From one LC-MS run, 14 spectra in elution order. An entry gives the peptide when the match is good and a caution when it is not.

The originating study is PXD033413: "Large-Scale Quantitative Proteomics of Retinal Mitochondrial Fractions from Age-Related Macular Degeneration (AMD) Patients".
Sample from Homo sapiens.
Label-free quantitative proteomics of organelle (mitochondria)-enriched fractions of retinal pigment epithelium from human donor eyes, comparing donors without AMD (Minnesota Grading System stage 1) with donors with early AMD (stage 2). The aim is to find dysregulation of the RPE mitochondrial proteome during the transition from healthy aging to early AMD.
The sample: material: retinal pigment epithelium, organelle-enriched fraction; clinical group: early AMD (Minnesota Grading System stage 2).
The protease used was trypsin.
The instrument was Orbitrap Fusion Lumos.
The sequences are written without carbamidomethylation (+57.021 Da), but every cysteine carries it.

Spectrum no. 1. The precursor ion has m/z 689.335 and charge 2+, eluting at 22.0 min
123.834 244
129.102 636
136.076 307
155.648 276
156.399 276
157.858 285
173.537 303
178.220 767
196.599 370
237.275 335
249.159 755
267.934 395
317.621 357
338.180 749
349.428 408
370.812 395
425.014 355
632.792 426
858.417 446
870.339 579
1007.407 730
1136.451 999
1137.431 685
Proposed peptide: KAGM(+15.99)QFTM(+15.99)LYR
Match confidence: 60%
Other candidates: another sequence or form (40%)
Measured neutral mass: 1376.655 Da
Peaks accounted for:
338.180,y2 +YR
136.076,immonium Y

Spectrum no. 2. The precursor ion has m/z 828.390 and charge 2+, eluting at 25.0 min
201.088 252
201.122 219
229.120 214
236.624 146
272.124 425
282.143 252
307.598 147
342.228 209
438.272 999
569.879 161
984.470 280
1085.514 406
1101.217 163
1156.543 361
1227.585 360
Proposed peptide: EVAEAATGEDASSPPPK
Match confidence: 90%
Modifications: none
Calculated mass: 1654.7686 Da
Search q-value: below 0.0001
Taxon: Homo sapiens
Measured neutral mass: 1654.765 Da
Peaks accounted for:
438.272,y4
984.470,y10
1085.514,y11 +T
1156.543,y12 +A
1227.585,y13 +A
229.120,b2 +EV
282.143,b3-H2O
201.122,a2
201.088,AE internal
272.124,AEA internal

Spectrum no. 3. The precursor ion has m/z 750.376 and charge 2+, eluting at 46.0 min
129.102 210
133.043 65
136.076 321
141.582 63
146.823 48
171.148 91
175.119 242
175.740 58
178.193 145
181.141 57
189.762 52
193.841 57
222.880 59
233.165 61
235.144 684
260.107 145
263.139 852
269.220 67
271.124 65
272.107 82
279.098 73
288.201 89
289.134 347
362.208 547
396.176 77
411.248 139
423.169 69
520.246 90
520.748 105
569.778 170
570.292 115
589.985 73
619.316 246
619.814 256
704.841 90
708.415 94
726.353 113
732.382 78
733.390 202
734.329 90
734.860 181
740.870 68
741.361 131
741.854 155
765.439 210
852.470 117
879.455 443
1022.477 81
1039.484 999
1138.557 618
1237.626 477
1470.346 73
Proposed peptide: YVVVCKPMSNFR
Match confidence: 90%
Modifications: only the fixed ones
Calculated mass: 1498.7425 Da
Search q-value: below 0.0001
Taxon: Homo sapiens
Measured neutral mass: 1498.737 Da
Peaks accounted for:
175.119,y1 +R
879.455,y7
1039.484,y8 +C
520.246,y8++
1138.557,y9 +V
569.778,y9++
1237.626,y10 +V
619.316,y10++
263.139,b2 +YV
362.208,b3 +V
734.329,y6-NH3
732.382,b6-NH3
235.144,a2
260.107,VC internal
289.134,CK internal
133.043,immonium C(cam)
136.076,immonium Y
520.748,y8++ isotope
619.814,y10++ isotope

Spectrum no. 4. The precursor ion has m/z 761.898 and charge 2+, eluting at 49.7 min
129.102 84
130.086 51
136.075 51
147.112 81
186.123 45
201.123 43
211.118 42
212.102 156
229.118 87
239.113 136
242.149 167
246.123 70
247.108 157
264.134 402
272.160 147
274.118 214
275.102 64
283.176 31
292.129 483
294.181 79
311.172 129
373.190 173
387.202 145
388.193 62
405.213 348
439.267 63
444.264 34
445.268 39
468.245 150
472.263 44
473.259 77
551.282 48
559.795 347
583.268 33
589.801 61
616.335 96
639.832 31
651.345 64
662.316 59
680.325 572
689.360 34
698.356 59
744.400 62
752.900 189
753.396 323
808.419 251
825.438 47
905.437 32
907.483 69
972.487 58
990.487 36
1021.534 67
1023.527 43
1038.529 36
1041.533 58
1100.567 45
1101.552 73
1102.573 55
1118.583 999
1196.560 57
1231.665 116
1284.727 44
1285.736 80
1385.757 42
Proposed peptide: QYLPNVKPDSSFK
Match confidence: 99%
Modifications: none
Calculated mass: 1521.7827 Da
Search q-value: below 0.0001
Taxon: Homo sapiens
Measured neutral mass: 1521.781 Da
Peaks accounted for:
147.112,y1 +K
294.181,y2 +F
468.245,y4 +SS
583.268,y5 +D
680.325,y6 +P
808.419,y7 +K
907.483,y8 +V
1021.534,y9 +N
1118.583,y10 +P
559.795,y10++
1231.665,y11 +L
616.335,y11++
292.129,b2 +QY
405.213,b3 +L
129.102,y1-H2O
130.086,y1-NH3
662.316,y6-H2O
1100.567,y10-H2O
1101.552,y10-NH3
551.282,y10-NH3++
689.360,y12-NH3++
274.118,b2-H2O
275.102,b2-NH3
387.202,b3-H2O
698.356,b6-NH3
1038.529,b9-NH3
264.134,a2
212.102,PN internal
311.172,PNV internal
439.267,PNVK internal
651.345,PNVKPD internal
136.075,immonium Y

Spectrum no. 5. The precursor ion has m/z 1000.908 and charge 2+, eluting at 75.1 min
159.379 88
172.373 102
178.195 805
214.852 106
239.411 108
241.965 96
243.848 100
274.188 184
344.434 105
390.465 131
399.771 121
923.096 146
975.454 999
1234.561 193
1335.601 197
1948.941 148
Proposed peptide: CEDGGFTCVPLCSEDVR
Match confidence: 90%
Modifications: only the fixed ones
Calculated mass: 1999.8074 Da
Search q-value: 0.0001
Taxon: Homo sapiens
Measured neutral mass: 1999.801 Da
Peaks accounted for:
274.188,y2 +VR
975.454,y8
1234.561,y10 +CV
1335.601,y11 +T

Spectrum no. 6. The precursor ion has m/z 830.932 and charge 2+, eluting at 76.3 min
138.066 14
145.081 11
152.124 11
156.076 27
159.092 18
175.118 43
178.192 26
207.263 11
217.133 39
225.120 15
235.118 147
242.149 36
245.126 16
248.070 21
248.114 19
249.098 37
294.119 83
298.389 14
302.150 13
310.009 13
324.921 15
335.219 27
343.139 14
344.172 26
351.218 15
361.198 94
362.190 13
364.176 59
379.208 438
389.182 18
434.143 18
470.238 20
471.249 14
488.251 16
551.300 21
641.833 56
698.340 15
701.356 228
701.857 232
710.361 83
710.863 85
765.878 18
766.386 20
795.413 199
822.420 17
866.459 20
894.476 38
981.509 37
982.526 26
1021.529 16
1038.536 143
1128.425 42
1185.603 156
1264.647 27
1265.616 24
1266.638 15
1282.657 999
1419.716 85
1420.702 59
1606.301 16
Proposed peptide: IQHPFGSVPFGYGVR
Match confidence: 99%
Modifications: none
Calculated mass: 1659.8522 Da
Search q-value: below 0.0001
Taxon: Homo sapiens
Measured neutral mass: 1659.849 Da
Peaks accounted for:
175.118,y1 +R
795.413,y7
894.476,y8 +V
981.509,y9 +S
1038.536,y10 +G
1185.603,y11 +F
1282.657,y12 +P
641.833,y12++
1419.716,y13 +H
710.361,y13++
242.149,b2 +IQ
379.208,b3 +H
1264.647,y12-H2O
701.356,y13-H2O++
765.878,y14-NH3++
225.120,b2-NH3
361.198,b3-H2O
822.420,precursor-NH3++
217.133,PF-CO internal
235.118,HP internal
245.126,PF internal
302.150,PFG internal
389.182,PFGS internal
488.251,PFGSV internal
701.857,y13-H2O++ isotope
710.863,y13++ isotope
766.386,y14-NH3++ isotope

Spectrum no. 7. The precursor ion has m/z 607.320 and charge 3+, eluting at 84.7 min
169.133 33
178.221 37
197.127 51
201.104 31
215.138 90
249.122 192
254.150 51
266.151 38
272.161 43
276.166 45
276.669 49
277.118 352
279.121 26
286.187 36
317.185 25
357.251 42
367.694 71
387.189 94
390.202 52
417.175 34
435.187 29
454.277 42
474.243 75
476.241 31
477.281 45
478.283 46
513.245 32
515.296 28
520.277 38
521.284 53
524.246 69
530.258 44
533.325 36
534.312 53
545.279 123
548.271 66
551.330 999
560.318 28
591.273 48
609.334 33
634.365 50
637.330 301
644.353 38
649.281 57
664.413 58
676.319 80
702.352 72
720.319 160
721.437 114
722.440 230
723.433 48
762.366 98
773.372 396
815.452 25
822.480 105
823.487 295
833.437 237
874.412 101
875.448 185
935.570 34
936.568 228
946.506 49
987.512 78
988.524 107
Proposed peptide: HSEGLLPVITPMAGNQR
Match confidence: 99%
Modifications: none
Calculated mass: 1818.9411 Da
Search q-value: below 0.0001
Taxon: Homo sapiens
Measured neutral mass: 1818.938 Da
Peaks accounted for:
474.243,y4
545.279,y5 +A
676.319,y6 +M
773.372,y7 +P
387.189,y7++
874.412,y8 +T
987.512,y9 +I
524.246,b5
637.330,b6 +L
367.694,b7++ +P
515.296,b10-H2O++
609.334,a6
Another precursor seems to contribute: KFEEDLLLLEDQNSK (3+, m/z 607.65): y5 591.273, b5 649.281, y6 720.319, b6 762.366, b7 875.448

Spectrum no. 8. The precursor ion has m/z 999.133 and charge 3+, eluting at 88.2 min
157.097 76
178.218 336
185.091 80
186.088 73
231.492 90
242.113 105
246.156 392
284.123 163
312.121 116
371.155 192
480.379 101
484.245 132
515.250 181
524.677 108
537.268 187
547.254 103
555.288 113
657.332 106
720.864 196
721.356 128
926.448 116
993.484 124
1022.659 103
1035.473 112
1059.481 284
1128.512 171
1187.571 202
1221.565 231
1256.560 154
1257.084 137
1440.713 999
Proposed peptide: SPGELAWDAAEEAEVPGVKGSEEAAPGDAR
Match confidence: 90%
Modifications: none
Calculated mass: 2994.3843 Da
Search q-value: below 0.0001
Taxon: Homo sapiens
Measured neutral mass: 2994.377 Da
Peaks accounted for:
246.156,y2 +AR
515.250,y5 +PGD
657.332,y7 +AA
1059.481,y11
1187.571,y12 +K
1440.713,y15 +PGV
720.864,y15++
185.091,b2 +SP
242.113,b3 +G
371.155,b4 +E
484.245,b5 +L
555.288,b6 +A
1256.560,b12
926.448,y19-NH3++
537.268,b6-H2O
157.097,a2
284.123,PGE internal

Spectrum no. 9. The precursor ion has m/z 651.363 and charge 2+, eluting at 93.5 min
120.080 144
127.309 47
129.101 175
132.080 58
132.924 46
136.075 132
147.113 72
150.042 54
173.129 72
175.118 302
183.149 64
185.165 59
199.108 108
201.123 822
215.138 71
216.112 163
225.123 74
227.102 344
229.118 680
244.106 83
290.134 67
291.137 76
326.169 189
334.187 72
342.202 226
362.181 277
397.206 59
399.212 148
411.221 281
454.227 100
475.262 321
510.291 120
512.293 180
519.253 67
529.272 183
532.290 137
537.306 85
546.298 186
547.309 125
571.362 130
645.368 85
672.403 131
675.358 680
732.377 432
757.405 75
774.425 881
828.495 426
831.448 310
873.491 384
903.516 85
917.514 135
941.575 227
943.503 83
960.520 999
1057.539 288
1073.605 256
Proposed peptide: DLLSVVYISHR
Match confidence: 99%
Modifications: none
Calculated mass: 1300.7139 Da
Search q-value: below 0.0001
Taxon: Homo sapiens
Measured neutral mass: 1300.711 Da
Peaks accounted for:
175.118,y1 +R
399.212,y3 +SH
512.293,y4 +I
675.358,y5 +Y
774.425,y6 +V
873.491,y7 +V
960.520,y8 +S
1073.605,y9 +L
537.306,y9++
229.118,b2 +DL
342.202,b3 +L
903.516,b8
757.405,y6-NH3
943.503,y8-NH3
411.221,b4-H2O
510.291,b5-H2O
201.123,a2
136.075,immonium Y

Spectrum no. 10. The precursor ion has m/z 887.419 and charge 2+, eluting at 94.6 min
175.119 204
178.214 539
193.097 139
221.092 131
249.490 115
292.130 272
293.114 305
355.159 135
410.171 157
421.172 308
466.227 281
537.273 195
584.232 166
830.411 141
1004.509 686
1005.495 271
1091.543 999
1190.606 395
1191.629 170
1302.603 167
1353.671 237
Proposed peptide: AGYEYVSPEQLAGFDK
Match confidence: 90%
Modifications: none
Calculated mass: 1772.8257 Da
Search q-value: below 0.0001
Taxon: Homo sapiens
Measured neutral mass: 1772.823 Da
Peaks accounted for:
466.227,y4
537.273,y5 +A
1004.509,y9
1091.543,y10 +S
1190.606,y11 +V
1353.671,y12 +Y
292.130,b3 +AGY
421.172,b4 +E
584.232,b5 +Y
193.097,GY-CO internal
221.092,GY internal
293.114,YE internal
355.159,PEQ internal

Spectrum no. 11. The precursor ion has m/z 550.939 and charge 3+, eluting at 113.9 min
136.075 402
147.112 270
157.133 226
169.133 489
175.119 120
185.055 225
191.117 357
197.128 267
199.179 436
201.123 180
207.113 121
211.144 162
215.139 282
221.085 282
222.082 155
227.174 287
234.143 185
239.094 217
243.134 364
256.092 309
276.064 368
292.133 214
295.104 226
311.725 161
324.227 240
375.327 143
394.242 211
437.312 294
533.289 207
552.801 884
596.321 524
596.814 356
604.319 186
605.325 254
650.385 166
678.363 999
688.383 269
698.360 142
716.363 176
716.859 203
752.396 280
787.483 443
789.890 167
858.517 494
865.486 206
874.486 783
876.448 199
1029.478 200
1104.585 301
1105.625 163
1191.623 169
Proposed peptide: DCALSPDELKDLFK
Match confidence: 90%
Modifications: only the fixed ones
Calculated mass: 1649.7971 Da
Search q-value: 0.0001
Taxon: Homo sapiens
Measured neutral mass: 1649.795 Da
Peaks accounted for:
147.112,y1 +K
650.385,y5
1104.585,y9
552.801,y9++
1191.623,y10 +S
596.321,y10++
688.383,y12++ +AL
276.064,b2 +DC
874.486,y7-H2O

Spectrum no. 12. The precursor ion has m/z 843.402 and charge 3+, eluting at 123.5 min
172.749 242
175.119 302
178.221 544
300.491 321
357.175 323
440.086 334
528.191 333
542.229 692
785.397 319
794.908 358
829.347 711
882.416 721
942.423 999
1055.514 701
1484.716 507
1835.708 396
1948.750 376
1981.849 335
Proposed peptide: LPEADDIQYPSMLLLTADHDDR
Match confidence: 90%
Modifications: none
Calculated mass: 2527.1901 Da
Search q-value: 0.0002
Taxon: Homo sapiens
Measured neutral mass: 2527.184 Da
Peaks accounted for:
175.119,y1 +R
542.229,y4 +HDD
829.347,y7 +TAD
942.423,y8 +L
1055.514,y9 +L
882.416,b8
357.175,DIQ internal
528.191,PEADD internal

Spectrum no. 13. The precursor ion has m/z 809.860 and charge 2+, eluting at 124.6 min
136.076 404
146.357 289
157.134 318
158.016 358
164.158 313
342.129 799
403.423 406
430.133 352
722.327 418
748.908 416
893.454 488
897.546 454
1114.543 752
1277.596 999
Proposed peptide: DPEYGEWFGYLSR
Match confidence: 60%
Other candidates: another sequence or form (40%)
Measured neutral mass: 1617.705 Da
Peaks accounted for:
1114.543,y9
1277.596,y10 +Y
342.129,b3 +DPE
136.076,immonium Y

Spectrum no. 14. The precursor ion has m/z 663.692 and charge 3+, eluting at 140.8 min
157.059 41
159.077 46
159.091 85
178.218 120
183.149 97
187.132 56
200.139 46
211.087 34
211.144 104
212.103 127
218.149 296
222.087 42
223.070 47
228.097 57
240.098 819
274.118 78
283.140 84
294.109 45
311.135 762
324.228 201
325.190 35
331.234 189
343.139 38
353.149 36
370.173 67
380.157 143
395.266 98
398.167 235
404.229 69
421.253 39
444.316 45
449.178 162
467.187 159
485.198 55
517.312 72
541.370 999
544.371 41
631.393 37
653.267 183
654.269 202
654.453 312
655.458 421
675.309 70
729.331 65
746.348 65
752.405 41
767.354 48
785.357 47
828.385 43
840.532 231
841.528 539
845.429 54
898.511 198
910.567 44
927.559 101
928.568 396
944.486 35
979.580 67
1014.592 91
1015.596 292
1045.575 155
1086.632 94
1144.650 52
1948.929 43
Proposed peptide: MTNTNLAVVFGPNLLWAK
Match confidence: 90%
Modifications: none
Calculated mass: 1988.0554 Da
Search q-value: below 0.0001
Taxon: Homo sapiens
Measured neutral mass: 1988.054 Da
Peaks accounted for:
218.149,y2 +AK
404.229,y3 +W
517.312,y4 +L
421.253,y7++ +PNL
898.511,y8 +G
1045.575,y9 +F
1144.650,y10 +V
675.309,b6
746.348,b7 +A
944.486,b9 +VV
200.139,y2-H2O
828.385,b8-NH3
159.091,immonium W